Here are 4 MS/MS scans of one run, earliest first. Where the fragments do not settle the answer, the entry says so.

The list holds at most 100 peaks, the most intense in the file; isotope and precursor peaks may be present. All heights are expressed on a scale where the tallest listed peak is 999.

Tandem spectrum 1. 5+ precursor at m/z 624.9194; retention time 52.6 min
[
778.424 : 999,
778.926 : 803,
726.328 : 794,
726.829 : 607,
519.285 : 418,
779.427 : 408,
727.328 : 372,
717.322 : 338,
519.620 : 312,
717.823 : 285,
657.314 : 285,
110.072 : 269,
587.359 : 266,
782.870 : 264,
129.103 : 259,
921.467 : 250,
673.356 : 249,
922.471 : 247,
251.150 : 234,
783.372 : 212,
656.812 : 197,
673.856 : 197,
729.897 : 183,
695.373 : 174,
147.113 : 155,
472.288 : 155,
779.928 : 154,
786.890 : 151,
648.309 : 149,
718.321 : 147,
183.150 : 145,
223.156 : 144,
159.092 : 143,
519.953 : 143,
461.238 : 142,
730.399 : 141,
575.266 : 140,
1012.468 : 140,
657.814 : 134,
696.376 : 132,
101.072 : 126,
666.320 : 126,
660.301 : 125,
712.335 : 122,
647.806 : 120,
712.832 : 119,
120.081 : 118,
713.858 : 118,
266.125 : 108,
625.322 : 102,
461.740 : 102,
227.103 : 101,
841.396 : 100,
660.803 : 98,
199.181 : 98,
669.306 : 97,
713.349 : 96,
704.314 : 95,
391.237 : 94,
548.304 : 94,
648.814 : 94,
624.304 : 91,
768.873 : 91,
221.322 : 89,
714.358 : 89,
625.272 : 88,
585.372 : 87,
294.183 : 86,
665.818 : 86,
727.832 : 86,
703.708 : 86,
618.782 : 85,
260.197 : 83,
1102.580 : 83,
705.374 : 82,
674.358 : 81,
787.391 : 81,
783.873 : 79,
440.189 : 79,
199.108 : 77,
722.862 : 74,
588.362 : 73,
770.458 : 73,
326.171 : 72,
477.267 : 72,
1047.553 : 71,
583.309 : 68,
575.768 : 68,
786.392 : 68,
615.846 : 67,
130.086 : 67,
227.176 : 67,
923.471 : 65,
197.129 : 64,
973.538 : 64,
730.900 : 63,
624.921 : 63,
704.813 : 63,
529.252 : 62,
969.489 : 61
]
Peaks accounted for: 110.072 imm(H), 129.103 y1-H2O+, 130.086 y1-NH3+, 147.113 y1+, 159.092 imm(W), 197.129 PV internal, 223.156 a2+, 251.150 b2+, 260.197 y2+, 294.183 y5++, 326.171 PID internal, 391.237 y3+, 440.189 HSTN internal, 519.285 y13+++, 519.620 y13+++ iso1, 519.953 y13+++ iso2, 575.266 b9++, 575.768 b9++ iso1, 583.309 PIDKE internal, 587.359 y5+, 588.362 y5+ iso1, 615.846 y10++, 618.782 b10++, 660.301 b11-H2O++, 660.803 b11-H2O++ iso1, 669.306 b11++, 673.356 y11++, 673.856 y11++ iso1, 674.358 y11++ iso2, 717.322 b12-H2O++, 717.823 b12-H2O++ iso1, 718.321 b12-H2O++ iso2, 726.328 b12++, 726.829 b12++ iso1, 727.328 b12++ iso2, 727.832 b12++ iso3, 729.897 y12++, 730.399 y12++ iso1, 730.900 y12++ iso2, 778.424 y13++, 778.926 y13++ iso1, 779.427 y13++ iso2, 779.928 y13++ iso3, 782.870 b13++, 783.372 b13++ iso1, 783.873 b13++ iso2, 973.538 y8+, 1012.468 b8+, 1102.580 y9+
Rank 1: HLC[Carbamidomethyl]TNTWVHSTNIPIDKEEEKPVMLK with an M+1 precursor [0.90]
Protein's organism: Homo sapiens

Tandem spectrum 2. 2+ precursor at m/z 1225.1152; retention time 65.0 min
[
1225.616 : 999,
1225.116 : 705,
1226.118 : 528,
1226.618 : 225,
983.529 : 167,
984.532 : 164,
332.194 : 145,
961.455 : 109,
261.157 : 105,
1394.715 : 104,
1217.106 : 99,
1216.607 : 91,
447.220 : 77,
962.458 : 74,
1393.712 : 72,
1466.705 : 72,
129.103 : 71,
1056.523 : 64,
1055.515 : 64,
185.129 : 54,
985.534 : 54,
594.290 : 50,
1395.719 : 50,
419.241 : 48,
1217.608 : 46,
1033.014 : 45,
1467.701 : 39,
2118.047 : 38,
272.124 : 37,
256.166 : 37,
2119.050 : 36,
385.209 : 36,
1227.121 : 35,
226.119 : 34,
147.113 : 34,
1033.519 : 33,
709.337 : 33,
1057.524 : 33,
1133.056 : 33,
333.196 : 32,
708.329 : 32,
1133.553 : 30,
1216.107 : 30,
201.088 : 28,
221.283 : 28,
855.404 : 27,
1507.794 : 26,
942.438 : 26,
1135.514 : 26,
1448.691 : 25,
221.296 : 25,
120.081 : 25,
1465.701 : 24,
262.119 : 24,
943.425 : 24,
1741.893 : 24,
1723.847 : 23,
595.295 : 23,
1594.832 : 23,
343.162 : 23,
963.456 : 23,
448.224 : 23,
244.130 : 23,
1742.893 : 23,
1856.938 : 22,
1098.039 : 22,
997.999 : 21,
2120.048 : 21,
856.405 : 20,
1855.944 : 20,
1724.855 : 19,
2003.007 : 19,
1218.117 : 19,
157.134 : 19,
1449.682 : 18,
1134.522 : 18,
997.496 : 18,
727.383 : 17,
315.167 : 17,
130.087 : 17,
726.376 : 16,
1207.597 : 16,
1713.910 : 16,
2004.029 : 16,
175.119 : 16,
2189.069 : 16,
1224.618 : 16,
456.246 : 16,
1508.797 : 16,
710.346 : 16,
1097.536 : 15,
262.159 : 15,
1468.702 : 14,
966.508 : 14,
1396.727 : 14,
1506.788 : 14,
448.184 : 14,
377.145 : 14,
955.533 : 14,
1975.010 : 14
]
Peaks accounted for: 120.081 imm(F), 129.103 y1-H2O+, 130.087 y1-NH3+, 147.113 y1+, 157.134 a2+, 185.129 b2+, 201.088 AE internal, 244.130 y2-NH3+, 256.166 b3+, 261.157 y2+, 262.159 y2+ iso1, 272.124 AAE internal, 315.167 y3-NH3+, 332.194 y3+, 333.196 y3+ iso1, 343.162 AAEA internal, 385.209 b4+, 447.220 y4+, 448.184 FDAN internal, 448.224 y4+ iso1, 456.246 b5+, 594.290 y5+, 595.295 y5+ iso1, 709.337 b8-NH3+, 710.346 b8-NH3+ iso1, 726.376 b8+, 943.425 y8+, 955.533 a10+, 966.508 b10-NH3+, 983.529 b10+, 984.532 b10+ iso1, 985.534 b10+ iso2, 997.496 y18++, 997.999 y18++ iso1, 1033.014 y19++, 1033.519 y19++ iso1, 1056.523 y9+, 1057.524 y9+ iso1, 1097.536 y20++, 1098.039 y20++ iso1, 1133.056 y21++, 1133.553 y21++ iso1, 1216.107 prec-H2O++, 1216.607 prec-NH3++, 1217.106 prec-NH3++ iso1, 1217.608 prec-NH3++ iso2, 1218.117 prec-NH3++ iso3, 1225.116 prec++, 1225.616 prec++ iso1, 1226.118 prec++ iso2, 1226.618 prec++ iso3, 1393.712 b14+, 1394.715 b14+ iso1, 1395.719 b14+ iso2, 1396.727 b14+ iso3, 1448.691 y13-H2O+, 1449.682 y13-H2O+ iso1, 1466.705 y13+, 1467.701 y13+ iso1, 1468.702 y13+ iso2, 1506.788 b15+, 1723.847 y15+, 1724.855 y15+ iso1, 1855.944 b18+, 1856.938 b18+ iso1, 1975.010 a19+, 2003.007 b19+, 2118.047 b20+, 2119.050 b20+ iso1, 2120.048 b20+ iso2, 2189.069 b21+
Rank 1: LAAEAGNVTRPPTDLSFN[Deamidated]FDANK [0.65]; or LAAEAGN[Deamidated]VTRPPTDLSFNFDANK [0.25]
The fragments leave the site open.
Protein's organism: Homo sapiens

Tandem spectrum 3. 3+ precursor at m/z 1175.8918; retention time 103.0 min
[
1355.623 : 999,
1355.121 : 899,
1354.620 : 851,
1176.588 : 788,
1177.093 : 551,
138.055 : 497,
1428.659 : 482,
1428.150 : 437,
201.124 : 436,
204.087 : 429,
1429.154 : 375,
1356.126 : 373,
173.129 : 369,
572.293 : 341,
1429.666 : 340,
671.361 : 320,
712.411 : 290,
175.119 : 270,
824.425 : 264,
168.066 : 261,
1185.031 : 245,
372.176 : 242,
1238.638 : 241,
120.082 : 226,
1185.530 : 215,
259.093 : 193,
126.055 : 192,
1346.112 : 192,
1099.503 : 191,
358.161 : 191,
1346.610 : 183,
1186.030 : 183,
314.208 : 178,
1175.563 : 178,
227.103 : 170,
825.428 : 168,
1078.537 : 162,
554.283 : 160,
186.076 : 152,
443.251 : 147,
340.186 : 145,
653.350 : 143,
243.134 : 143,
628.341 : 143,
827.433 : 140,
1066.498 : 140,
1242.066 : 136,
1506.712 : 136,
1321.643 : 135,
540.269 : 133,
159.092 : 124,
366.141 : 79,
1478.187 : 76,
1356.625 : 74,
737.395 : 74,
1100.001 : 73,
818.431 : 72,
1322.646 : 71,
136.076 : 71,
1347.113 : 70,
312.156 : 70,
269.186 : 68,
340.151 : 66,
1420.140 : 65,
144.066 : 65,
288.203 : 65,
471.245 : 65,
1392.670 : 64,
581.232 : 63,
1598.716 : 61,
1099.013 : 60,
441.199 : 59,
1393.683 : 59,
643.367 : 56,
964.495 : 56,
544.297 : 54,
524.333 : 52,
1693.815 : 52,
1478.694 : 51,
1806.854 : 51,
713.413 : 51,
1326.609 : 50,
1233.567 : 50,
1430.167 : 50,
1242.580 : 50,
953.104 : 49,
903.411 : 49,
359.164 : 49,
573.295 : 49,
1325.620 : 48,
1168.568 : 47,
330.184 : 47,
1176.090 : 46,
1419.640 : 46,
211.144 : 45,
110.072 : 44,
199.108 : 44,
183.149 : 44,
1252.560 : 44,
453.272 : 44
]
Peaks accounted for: 110.072 imm(H), 120.082 imm(F), 159.092 imm(W), 173.129 a2+, 175.119 y1+, 199.108 PE-CO internal, 201.124 b2+, 227.103 PE internal, 243.134 IE internal, 259.093 EE internal, 288.203 y2+, 314.208 b3+, 340.151 EEV-H2O internal, 340.186 PEI internal, 358.161 EEV internal, 359.164 EEV internal iso1, 372.176 IEE internal, 443.251 b4+, 471.245 IEEV internal, 524.333 y4+, 544.297 a5+, 554.283 b5-H2O+, 572.293 b5+, 573.295 b5+ iso1, 643.367 a6+, 653.350 b6-H2O+, 671.361 b6+, 712.411 y6+, 713.413 y6+ iso1, 818.431 b7+, 827.433 y7+, 964.495 y8+, 1078.537 y9+, 1099.013 y19++, 1185.031 y21++, 1185.530 y21++ iso1, 1186.030 y21++ iso2, 1321.643 y11+, 1322.646 y11+ iso1, 1346.112 y24-NH3++, 1346.610 y24-NH3++ iso1, 1347.113 y24-NH3++ iso2, 1354.620 y24++, 1355.121 y24++ iso1, 1355.623 y24++ iso2, 1356.126 y24++ iso3, 1392.670 y12+, 1393.683 y12+ iso1, 1419.640 y25-NH3++, 1420.140 y25-NH3++ iso1, 1428.150 y25++, 1428.659 y25++ iso1, 1429.154 y25++ iso2, 1429.666 y25++ iso3, 1506.712 y13+, 1806.854 y16+
Rank 1: SLIEEVFPEIGDVMC[Carbamidomethyl]NSVNAGWNHDSTHVIR [0.99]
Protein's organism: Homo sapiens

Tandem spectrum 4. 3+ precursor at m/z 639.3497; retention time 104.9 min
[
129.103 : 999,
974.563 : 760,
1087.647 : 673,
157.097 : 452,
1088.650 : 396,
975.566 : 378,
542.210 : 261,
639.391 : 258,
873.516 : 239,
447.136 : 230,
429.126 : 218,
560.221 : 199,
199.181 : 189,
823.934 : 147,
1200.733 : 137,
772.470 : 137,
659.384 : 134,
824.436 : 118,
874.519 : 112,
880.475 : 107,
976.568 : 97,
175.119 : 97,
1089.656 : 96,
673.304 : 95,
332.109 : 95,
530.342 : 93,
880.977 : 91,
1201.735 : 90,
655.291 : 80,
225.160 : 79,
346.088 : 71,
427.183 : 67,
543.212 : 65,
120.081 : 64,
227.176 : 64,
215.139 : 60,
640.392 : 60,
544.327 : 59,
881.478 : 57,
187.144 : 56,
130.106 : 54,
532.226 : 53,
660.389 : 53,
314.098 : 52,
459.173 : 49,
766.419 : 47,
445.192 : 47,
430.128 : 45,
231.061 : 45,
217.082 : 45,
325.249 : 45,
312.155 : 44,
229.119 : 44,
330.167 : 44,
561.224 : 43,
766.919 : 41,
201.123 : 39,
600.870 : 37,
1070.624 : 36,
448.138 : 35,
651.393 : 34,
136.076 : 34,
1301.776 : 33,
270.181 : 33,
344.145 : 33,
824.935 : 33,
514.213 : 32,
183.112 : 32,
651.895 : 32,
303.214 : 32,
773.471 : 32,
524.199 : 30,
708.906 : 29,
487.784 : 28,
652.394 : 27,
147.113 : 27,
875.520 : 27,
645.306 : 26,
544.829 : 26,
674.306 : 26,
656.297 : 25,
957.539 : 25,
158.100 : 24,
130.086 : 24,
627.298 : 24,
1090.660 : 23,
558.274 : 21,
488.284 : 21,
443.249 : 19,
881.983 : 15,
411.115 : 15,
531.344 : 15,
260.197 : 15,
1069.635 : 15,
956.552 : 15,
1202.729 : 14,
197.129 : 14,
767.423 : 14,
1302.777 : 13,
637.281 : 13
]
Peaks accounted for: 129.103 a1+, 130.106 a1+ iso1, 157.097 b1+, 158.100 b1+ iso1, 175.119 y1+, 187.144 TI-CO internal, 197.129 TI-H2O internal, 199.181 II-CO internal, 201.123 LD-CO internal, 215.139 TI internal, 217.082 DT internal, 227.176 II internal, 229.119 LD internal, 231.061 DD internal, 270.181 b2+, 303.214 y2+, 312.155 DTI-H2O internal, 314.098 DDT-H2O internal, 330.167 DTI internal, 332.109 DDT internal, 344.145 LDD internal, 346.088 DDD internal, 443.249 DTII internal, 445.192 DDTI internal, 447.136 DDDT internal, 448.138 DDDT internal iso1, 459.173 LDDD internal, 487.784 y8++, 488.284 y8++ iso1, 530.342 y4+, 531.344 y4+ iso1, 544.327 y9++, 544.829 y9++ iso1, 600.870 y10++, 651.393 y11++, 651.895 y11++ iso1, 652.394 y11++ iso2, 659.384 y5+, 660.389 y5+ iso1, 708.906 y12++, 766.419 y13++, 766.919 y13++ iso1, 767.423 y13++ iso2, 772.470 y6+, 773.471 y6+ iso1, 823.934 y14++, 824.436 y14++ iso1, 824.935 y14++ iso2, 873.516 y7+, 874.519 y7+ iso1, 875.520 y7+ iso2, 880.475 y15++, 880.977 y15++ iso1, 881.478 y15++ iso2, 881.983 y15++ iso3, 956.552 y8-H2O+, 957.539 y8-NH3+, 974.563 y8+, 975.566 y8+ iso1, 976.568 y8+ iso2, 1069.635 y9-H2O+, 1070.624 y9-NH3+, 1087.647 y9+, 1088.650 y9+ iso1, 1089.656 y9+ iso2, 1090.660 y9+ iso3, 1200.733 y10+, 1201.735 y10+ iso1, 1202.729 y10+ iso2, 1301.776 y11+, 1302.777 y11+ iso1
Rank 1: [Carbamyl]-ILDDDTIITTLENLKR [0.99]
Protein's organism: Homo sapiens

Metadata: The sample under study is from Homo sapiens. Conditions of this sample: material: kidney tissue; method: LC-MS/MS, Q Exactive HF. The protease used was trypsin. These are HCD spectra.